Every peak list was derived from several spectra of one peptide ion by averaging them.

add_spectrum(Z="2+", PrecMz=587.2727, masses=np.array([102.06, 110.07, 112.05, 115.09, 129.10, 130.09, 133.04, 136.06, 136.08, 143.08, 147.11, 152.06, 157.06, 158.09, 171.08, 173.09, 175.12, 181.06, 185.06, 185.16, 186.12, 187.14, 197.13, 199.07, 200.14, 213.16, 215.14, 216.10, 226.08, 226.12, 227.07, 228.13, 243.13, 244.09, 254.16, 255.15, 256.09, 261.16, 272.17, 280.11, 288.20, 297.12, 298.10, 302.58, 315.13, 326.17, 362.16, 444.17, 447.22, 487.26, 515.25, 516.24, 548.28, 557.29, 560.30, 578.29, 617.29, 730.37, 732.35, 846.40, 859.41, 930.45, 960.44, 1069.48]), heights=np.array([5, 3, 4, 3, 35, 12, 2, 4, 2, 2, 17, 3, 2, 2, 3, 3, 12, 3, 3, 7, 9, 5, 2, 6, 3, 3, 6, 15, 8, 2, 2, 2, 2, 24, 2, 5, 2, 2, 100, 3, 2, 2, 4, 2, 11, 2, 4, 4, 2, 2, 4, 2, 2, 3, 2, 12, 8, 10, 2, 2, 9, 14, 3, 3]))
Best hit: NEAELTEDPR
ID confidence: very strong, 99%
Next best: n/a
Bonds covered: 7 of 9
Identified fragments: y2 272.17, b2 244.09, a2 216.10, y8 930.45, y1 175.12, b3 315.13, y6 730.37, y7 859.41, y5 617.29, b2-H2O 226.08, int. LT 215.14, E immonium 102.06, int. LT-CO 187.14, y2-NH3 255.15, b4 444.17, b3-NH3 298.10, b2-NH3 227.07, int. LT-H2O 197.13, y4 516.24, b3-H2O 297.12, int. EL 243.13, y1-NH3 158.09, y2-H2O 254.16

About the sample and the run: Sampled organism(s): Escherichia coli. MS/MS fragmentation: HCD.